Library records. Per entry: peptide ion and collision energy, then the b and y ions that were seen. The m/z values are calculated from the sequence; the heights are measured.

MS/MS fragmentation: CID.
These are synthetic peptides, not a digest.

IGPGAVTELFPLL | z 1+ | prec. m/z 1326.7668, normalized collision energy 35
396.224 2 b5
489.307 7 y4
495.293 17 b6
596.340 15 b7
602.391 2 y5
725.383 99 b8
731.434 4 y6
832.482 20 y7
838.467 182 b9
931.550 8 y8
985.535 999 b10
1002.587 1 y9
1059.609 1 y10
1082.588 46 b11
1156.661 92 y11
1195.672 273 b12
1213.683 46 y12

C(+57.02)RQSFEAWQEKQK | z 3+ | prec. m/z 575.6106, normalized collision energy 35
159.073 1 b2(2+)
202.137 11 y3(2+)
223.102 21 b3(2+)
266.618 29 b4(2+)
266.658 29 y4(2+)
275.171 117 y2
317.139 191 b2
340.153 47 b5(2+)
403.266 291 y3
404.674 311 b6(2+)
423.727 386 y6(2+)
440.193 151 b7(2+)
445.198 107 b3
459.246 647 y7(2+)
523.767 84 y8(2+)
532.230 702 b4
532.309 702 y4
533.232 455 b8(2+)
597.261 137 b9(2+)
597.301 137 y9(2+)
640.817 31 y10(2+)
660.367 575 y5
661.783 369 b10(2+)
679.298 342 b5
704.846 53 y11(2+)
725.830 112 b11(2+)
782.897 25 y12(2+)
789.860 771 b12(2+)
808.341 854 b6
846.447 477 y6
879.378 999 b7
917.484 290 y7
1046.526 74 y8
1065.457 203 b8
1193.516 67 b9
1193.595 67 y9
1280.627 2 y10
1322.558 65 b10
1450.653 17 b11

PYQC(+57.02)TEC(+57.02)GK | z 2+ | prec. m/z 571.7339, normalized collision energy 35
204.134 41 y2
261.123 295 b2
297.631 12 y5(2+)
364.165 215 y3
377.647 54 y6(2+)
389.182 255 b3
493.208 452 y4
523.208 278 y8(2+)
549.213 516 b4
594.255 139 y5
650.260 14 b5
754.286 579 y6
779.303 150 b6
882.344 999 y7
939.333 30 b7
996.355 52 b8
1045.408 240 y8

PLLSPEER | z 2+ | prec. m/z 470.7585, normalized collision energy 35
175.119 34 y1
211.144 404 b2
304.162 138 y2
309.148 2 y5(2+)
324.228 168 b3
365.690 9 y6(2+)
411.260 114 b4
422.232 3 y7(2+)
433.204 6 y3
508.313 6 b5
530.257 263 y4
617.289 534 y5
637.356 83 b6
730.373 999 y6
766.398 18 b7
843.457 78 y7

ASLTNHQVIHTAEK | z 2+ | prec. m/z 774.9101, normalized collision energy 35
272.160 15 b3
276.155 119 y2
347.193 159 y3
373.208 72 b4
399.229 7 y7(2+)
426.222 24 b8(2+)
448.240 295 y4
463.259 6 y8(2+)
487.251 16 b5
531.788 37 y9(2+)
551.294 103 b10(2+)
585.299 506 y5
588.810 140 y10(2+)
601.817 150 b11(2+)
624.310 190 b6
637.336 454 b12(2+)
639.333 226 y11(2+)
695.875 257 y12(2+)
698.383 451 y6
701.857 999 b13(2+)
739.392 301 y13(2+)
752.369 372 b7
797.452 283 y7
851.437 365 b8
925.510 309 y8
964.521 601 b9
1062.569 312 y9
1101.580 350 b10
1176.612 169 y10
1202.628 125 b11
1273.665 184 b12
1277.660 55 y11
1390.744 4 y12
1402.707 93 b13

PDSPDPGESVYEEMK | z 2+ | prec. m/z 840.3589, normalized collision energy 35
278.153 21 y2
300.119 105 b3
397.172 15 b4
407.196 15 y3
443.205 1 y7(2+)
512.199 353 b5
536.237 30 y9(2+)
536.238 30 y4
584.763 91 y10(2+)
609.251 2 b6
642.277 10 y11(2+)
666.273 5 b7
690.803 61 y12(2+)
699.302 82 y5
734.319 274 y13(2+)
791.833 9 y14(2+)
795.316 47 b8
798.370 18 y6
882.348 11 b9
885.402 109 y7
981.416 21 b10
1014.445 19 y8
1071.466 29 y9
1144.479 15 b11
1168.519 999 y10
1273.522 25 b12
1283.546 37 y11
1380.599 140 y12
1402.564 35 b13
1467.631 42 y13
1533.605 13 b14
1582.658 7 y14

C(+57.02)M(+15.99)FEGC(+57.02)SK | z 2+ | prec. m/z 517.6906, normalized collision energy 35
147.113 9 y1
226.102 11 y4(2+)
234.145 59 y2
290.623 159 y5(2+)
308.073 243 b2
364.158 24 y6(2+)
394.175 56 y3
437.675 84 y7(2+)
451.197 471 y4
455.142 124 b3
580.240 297 y5
584.184 123 b4
641.206 21 b5
727.308 999 y6
801.236 29 b6
874.343 38 y7
888.268 43 b7

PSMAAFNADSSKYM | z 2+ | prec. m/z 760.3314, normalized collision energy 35
313.122 332 y2
316.133 110 b3
387.170 184 b4
401.176 5 y7(2+)
441.217 163 y3
458.197 229 y8(2+)
458.207 229 b5
528.249 120 y4
531.732 11 y9(2+)
567.250 20 y10(2+)
602.769 13 y11(2+)
604.274 91 b12(2+)
605.275 354 b6
615.281 350 y5
668.289 170 y12(2+)
685.806 999 b13(2+)
711.805 14 y13(2+)
719.318 155 b7
730.308 325 y6
790.355 177 b8
801.345 286 y7
905.382 488 b9
915.388 578 y8
992.414 114 b10
1062.456 860 y9
1079.446 188 b11
1133.493 542 y10
1204.530 326 y11
1207.541 937 b12
1335.571 210 y12
1370.604 44 b13
1422.603 108 y13

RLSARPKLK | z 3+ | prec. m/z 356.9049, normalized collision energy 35
147.113 106 y1
179.116 3 b3(2+)
214.634 2 b4(2+)
243.176 25 y4(2+)
260.197 26 y2
270.192 25 b2
292.685 337 b5(2+)
321.227 23 y5(2+)
341.211 107 b6(2+)
357.224 41 b3
405.259 930 b7(2+)
428.262 21 b4
456.803 20 y8(2+)
461.801 999 b8(2+)
485.345 84 y4
584.363 24 b5
641.446 1 y5
681.415 1 b6
799.515 4 y7
912.599 2 y8

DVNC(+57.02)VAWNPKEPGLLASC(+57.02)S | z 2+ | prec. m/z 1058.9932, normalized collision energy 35
329.146 19 b3
353.113 63 y3
424.150 93 y4
489.176 43 b4
531.268 1 y10(2+)
537.234 108 y5
588.245 79 b5
650.318 29 y6
657.301 6 b11(2+)
659.282 158 b6
707.339 17 y7
734.338 8 b13(2+)
765.375 10 y14(2+)
790.880 45 b14(2+)
804.392 999 y8
845.361 362 b7
847.422 164 b15(2+)
894.924 45 y16(2+)
926.457 355 b17(2+)
933.435 126 y9
951.945 133 y17(2+)
959.404 439 b8
1001.480 57 y18(2+)
1061.530 32 y10

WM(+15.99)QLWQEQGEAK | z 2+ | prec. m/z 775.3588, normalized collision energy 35
218.150 26 y2
331.161 1 y6(2+)
334.122 295 b2
347.193 31 y3
395.190 4 y7(2+)
404.214 231 y4
462.181 175 b3
488.230 3 y8(2+)
532.273 231 y5
544.772 5 y9(2+)
575.265 338 b4
608.801 18 y10(2+)
661.315 395 y6
682.319 92 y11(2+)
761.344 235 b5
789.374 479 y7
889.403 147 b6
975.453 999 y8
1018.445 95 b7
1088.537 367 y9
1146.504 106 b8
1203.525 24 b9
1216.596 704 y10
1332.568 139 b10
1363.631 14 y11
1403.605 78 b11

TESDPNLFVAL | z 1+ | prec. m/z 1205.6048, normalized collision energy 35
433.157 9 b4
449.276 3 y4
530.209 3 b5
562.360 10 y5
644.252 22 b6
676.403 3 y6
757.336 237 b7
773.456 307 y7
888.483 32 y8
904.405 394 b8
975.515 55 y9
1003.473 999 b9
1074.510 610 b10
1104.557 1 y10

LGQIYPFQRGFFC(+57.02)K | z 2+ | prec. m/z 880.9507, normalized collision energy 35
299.171 93 b3
307.143 46 y2
412.255 39 b4
454.212 56 y3
471.734 5 y7(2+)
545.269 5 y8(2+)
552.303 5 b9(2+)
575.319 72 b5
593.795 89 y9(2+)
601.280 13 y4
654.348 17 b11(2+)
658.302 47 y5
672.372 14 b6
675.327 206 y10(2+)
727.883 17 b12(2+)
731.869 133 y11(2+)
795.898 62 y12(2+)
807.898 42 b13(2+)
814.403 81 y6
819.440 18 b7
824.409 126 y13(2+)
942.461 41 y7
947.499 19 b8
1089.530 38 y8
1103.600 65 b9
1160.621 18 b10
1186.583 999 y9
1307.690 101 b11
1349.646 311 y10
1454.758 123 b12
1462.730 39 y11
1590.789 1 y12
1614.789 19 b13
1647.810 3 y13